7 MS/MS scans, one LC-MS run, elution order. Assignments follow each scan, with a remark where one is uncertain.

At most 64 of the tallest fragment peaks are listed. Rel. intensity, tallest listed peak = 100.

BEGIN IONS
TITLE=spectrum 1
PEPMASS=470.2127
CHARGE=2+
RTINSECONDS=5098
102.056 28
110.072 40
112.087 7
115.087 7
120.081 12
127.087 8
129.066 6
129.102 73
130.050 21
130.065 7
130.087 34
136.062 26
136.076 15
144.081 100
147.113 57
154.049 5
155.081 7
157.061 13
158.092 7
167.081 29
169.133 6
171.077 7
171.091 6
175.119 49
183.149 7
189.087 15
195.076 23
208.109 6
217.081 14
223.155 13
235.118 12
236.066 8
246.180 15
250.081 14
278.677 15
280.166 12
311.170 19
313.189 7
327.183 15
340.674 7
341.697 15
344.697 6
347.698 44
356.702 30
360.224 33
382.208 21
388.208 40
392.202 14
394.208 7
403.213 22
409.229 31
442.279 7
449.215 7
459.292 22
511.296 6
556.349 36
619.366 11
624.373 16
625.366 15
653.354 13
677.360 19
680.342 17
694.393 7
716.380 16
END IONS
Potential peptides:
- [Acetyl]-SSS[Phospho]PVNVK, almost certain
Molecular formula: C36H63N10O17P | Precursor mass error: -0.2 ppm | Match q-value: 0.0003 | Taxon: Homo sapiens | Order not fixed by the main ion series: none
Fragment annotation: 147.113 y1, 246.180 y2, 360.224 y3, 459.292 y4, 556.349 y5, 278.677 y5(2+), 130.050 b1, 217.081 b2, 129.102 y1-H2O, 130.087 y1-NH3, 625.366 y6-H3PO4, 313.189 y6-H3PO4(2+), 356.702 y7-H3PO4(2+), 102.056 a1, 189.087 a2, 311.170 int PVN

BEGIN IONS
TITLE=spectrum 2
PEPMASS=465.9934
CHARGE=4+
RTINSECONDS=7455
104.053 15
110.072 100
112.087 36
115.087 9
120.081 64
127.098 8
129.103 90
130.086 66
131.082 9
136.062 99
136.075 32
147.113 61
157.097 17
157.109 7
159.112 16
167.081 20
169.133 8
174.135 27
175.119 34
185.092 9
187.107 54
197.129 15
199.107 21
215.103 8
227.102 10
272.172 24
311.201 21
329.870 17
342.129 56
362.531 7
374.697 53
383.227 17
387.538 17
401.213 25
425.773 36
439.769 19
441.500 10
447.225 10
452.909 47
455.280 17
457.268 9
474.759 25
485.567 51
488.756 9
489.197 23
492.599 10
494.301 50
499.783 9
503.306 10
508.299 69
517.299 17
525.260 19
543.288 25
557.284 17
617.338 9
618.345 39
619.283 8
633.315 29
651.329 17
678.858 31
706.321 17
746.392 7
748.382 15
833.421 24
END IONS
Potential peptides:
- KRRPT[Phospho]SGLHPEDFIK, more likely than not
- KRRPTS[Phospho]GLHPEDFIK, less likely
Taxon: Homo sapiens
Fragment annotation, assuming the first: 147.113 y1, 651.329 y5, 748.382 y6, 374.697 y6(2+), 488.756 b8(2+), 557.284 b9(2+), 447.225 b11(3+), 485.567 b12(3+), 129.103 y1-H2O, 130.086 y1-NH3, 633.315 y5-H2O, 311.201 b5-H3PO4(2+), 383.227 b7-H3PO4(2+), 439.769 b8-H3PO4(2+), 508.299 b9-H3PO4(2+), 678.858 b12-H3PO4(2+), 441.500 precursor-H3PO4(4+), 342.129 int PED, 489.197 int PEDF, 110.072 imm(H), 112.087 imm(R-NH3), 120.081 imm(F)

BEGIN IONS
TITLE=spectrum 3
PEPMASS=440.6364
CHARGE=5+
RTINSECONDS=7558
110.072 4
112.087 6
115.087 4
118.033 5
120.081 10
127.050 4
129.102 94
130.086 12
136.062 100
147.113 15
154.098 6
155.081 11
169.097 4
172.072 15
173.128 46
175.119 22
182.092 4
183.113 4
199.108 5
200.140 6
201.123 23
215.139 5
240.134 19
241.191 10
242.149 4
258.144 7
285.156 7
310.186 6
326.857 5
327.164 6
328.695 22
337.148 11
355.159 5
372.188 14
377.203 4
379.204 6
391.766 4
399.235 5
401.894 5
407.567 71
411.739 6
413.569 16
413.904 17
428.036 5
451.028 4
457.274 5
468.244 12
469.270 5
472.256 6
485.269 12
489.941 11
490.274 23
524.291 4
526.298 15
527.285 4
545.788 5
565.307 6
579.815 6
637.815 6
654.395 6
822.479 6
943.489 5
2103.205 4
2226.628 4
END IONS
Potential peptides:
- SLGNILQAKPTSS[Phospho]PAKGPPQK, more likely than not
- SLGNILQAKPTS[Phospho]SPAKGPPQK, less likely
- SLGNILQAKPT[Phospho]SSPAKGPPQK, less likely
Taxon: Homo sapiens
Fragment annotation, assuming the first: 147.113 y1, 469.270 y4, 526.298 y5, 654.395 y6, 822.479 y8, 411.739 y8(2+), 637.815 y12(2+), 468.244 y13(3+), 201.123 b2, 258.144 b3, 372.188 b4, 485.269 b5, 129.102 y1-H2O, 130.086 y1-NH3, 183.113 b2-H2O, 240.134 b3-H2O, 355.159 b4-NH3, 173.128 a2, 457.274 a5, 285.156 int LGN

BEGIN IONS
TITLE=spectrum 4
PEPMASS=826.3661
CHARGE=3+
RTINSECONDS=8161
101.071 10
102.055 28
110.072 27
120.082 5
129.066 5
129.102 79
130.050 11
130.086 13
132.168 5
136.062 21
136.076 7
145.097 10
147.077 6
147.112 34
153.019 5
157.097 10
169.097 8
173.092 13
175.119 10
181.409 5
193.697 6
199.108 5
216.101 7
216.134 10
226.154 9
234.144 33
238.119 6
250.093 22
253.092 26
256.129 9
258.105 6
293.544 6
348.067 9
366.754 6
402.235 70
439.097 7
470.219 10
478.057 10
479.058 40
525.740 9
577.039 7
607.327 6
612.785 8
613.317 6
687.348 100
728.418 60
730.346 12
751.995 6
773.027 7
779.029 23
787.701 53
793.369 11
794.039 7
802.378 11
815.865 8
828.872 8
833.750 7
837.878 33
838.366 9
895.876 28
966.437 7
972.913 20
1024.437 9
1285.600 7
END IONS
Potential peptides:
- TATS[Phospho]PKETVEEGVEHDPGMPASK, more likely than not
- TAT[Phospho]SPKETVEEGVEHDPGMPASK, less likely
Taxon: Homo sapiens
Fragment annotation, assuming the first: 147.112 y1, 234.144 y2, 402.235 y4, 687.348 y7, 802.378 y8, 470.219 y9(2+), 612.785 y12(2+), 173.092 b2, 838.366 b15(2+), 895.876 b16(2+), 972.913 b18(2+), 129.102 y1-H2O, 130.086 y1-NH3, 216.134 y2-H2O, 525.740 y10-H2O(2+), 256.129 b3-H2O, 145.097 a2, 102.055 imm(E), 110.072 imm(H)

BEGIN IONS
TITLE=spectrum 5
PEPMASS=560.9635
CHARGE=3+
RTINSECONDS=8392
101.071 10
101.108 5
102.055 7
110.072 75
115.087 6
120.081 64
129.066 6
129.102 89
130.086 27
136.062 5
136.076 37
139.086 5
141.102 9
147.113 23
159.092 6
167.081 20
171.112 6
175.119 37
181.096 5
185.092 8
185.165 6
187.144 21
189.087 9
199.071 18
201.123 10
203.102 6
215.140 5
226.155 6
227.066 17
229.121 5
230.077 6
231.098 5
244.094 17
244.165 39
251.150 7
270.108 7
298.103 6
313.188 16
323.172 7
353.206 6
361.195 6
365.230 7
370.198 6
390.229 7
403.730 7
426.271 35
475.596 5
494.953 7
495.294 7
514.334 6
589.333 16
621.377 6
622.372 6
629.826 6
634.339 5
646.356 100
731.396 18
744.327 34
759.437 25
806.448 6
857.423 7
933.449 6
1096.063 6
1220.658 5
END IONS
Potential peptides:
- HKVISGTTLGYLS[Phospho]PK, almost certain
Molecular formula: C73H122N19O24P | Precursor mass error: +2.3 ppm | Taxon: Homo sapiens | Order not fixed by the main ion series: H1-V3, I4-G6, G10-S13
Fragment annotation: 147.113 y1, 244.165 y2, 744.327 y6, 857.423 y7, 365.230 b3, 622.372 b6, 129.102 y1-H2O, 130.086 y1-NH3, 226.155 y2-H2O, 313.188 y3-H3PO4, 426.271 y4-H3PO4, 589.333 y5-H3PO4, 646.356 y6-H3PO4, 759.437 y7-H3PO4, 353.206 b7-H2O(2+), 806.448 b8-H2O, 403.730 b8-H2O(2+), 171.112 int LG, 185.092 int TT-H2O, 187.144 int TL-CO, 201.123 int IS, 203.102 int TT, 215.140 int TL, 101.108 imm(K), 110.072 imm(H), 136.076 imm(Y)

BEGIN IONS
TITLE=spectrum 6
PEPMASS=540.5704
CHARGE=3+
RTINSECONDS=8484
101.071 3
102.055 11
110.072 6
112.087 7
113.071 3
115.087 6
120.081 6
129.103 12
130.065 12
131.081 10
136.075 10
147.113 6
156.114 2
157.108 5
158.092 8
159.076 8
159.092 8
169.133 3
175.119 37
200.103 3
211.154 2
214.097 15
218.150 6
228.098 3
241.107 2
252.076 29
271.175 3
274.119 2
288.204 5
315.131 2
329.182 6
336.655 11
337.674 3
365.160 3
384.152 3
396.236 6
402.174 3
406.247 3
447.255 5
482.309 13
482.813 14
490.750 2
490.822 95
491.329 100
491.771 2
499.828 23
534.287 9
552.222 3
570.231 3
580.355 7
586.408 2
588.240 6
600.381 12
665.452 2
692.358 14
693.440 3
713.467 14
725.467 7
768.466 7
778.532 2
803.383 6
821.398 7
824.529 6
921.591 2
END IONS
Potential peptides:
- SAS[Phospho]SSWLEGTSTQAK, less likely
- SASSS[Phospho]WLEGTSTQAK, less likely
- SASS[Phospho]SWLEGTSTQAK, less likely
Taxon: Homo sapiens
Fragment annotation, assuming the first: 147.113 y1, 218.150 y2, 447.255 y4, 534.287 y5, 692.358 y7, 821.398 y8, 159.076 b2, 129.103 y1-H2O, 329.182 y3-NH3, 337.674 y7-H2O(2+), 803.383 y8-H2O, 228.098 b3-H3PO4, 315.131 b4-H3PO4, 588.240 b6-H3PO4, 131.081 a2, 101.071 imm(Q), 102.055 imm(E), 159.092 imm(W)

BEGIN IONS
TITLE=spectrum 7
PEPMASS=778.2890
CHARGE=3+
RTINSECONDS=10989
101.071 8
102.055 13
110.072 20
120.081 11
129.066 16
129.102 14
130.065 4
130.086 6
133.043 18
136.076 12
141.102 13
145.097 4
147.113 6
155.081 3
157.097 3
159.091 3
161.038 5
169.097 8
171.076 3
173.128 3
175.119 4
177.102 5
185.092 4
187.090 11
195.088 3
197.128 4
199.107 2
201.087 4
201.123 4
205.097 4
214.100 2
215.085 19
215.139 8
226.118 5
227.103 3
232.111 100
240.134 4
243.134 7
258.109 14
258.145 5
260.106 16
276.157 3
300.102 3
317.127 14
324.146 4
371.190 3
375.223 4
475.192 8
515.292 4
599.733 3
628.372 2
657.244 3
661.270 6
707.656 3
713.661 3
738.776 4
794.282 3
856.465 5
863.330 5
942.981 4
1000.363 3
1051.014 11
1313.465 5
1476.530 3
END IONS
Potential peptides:
- C[Carbamidomethyl]VGAELEYDS[Phospho]EHSDWHGFD, highly likely
Molecular formula: C97H130N25O39PS | Precursor mass error: +1.5 ppm | Taxon: Homo sapiens | Order not fixed by the main ion series: C1-V2, A4-H12, S13-D14, H16-D19
Fragment annotation: 475.192 y4, 661.270 y5, 863.330 y7, 260.106 b2, 317.127 b3, 599.733 y10-H3PO4(2+), 657.244 y11-H3PO4(2+), 1476.530 y12-H3PO4, 738.776 y12-H3PO4(2+), 133.043 a1, 232.111 a2, 101.071 int GA-CO, 129.066 int GA, 129.102 int VG-CO, 157.097 int VG, 177.102 int GF-CO, 195.088 int HG, 201.087 int AE, 205.097 int GF, 215.139 int EL-CO, 243.134 int EL, 258.109 int GAE, 324.146 int WH, 371.190 int GAEL, 102.055 imm(E), 110.072 imm(H), 120.081 imm(F), 136.076 imm(Y), 159.091 imm(W)

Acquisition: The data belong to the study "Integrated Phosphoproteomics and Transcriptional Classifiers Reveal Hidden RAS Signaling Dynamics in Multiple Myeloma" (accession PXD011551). Organism(s): Homo sapiens. Recorded for this sample: health: multiple myeloma; strain: AMO-1; extract: phosphopeptide enrichment (Fe3+-IMAC). The protein sample was treated with trypsin for digestion. Mass spectrometer Q Exactive Plus, fragmentation HCD.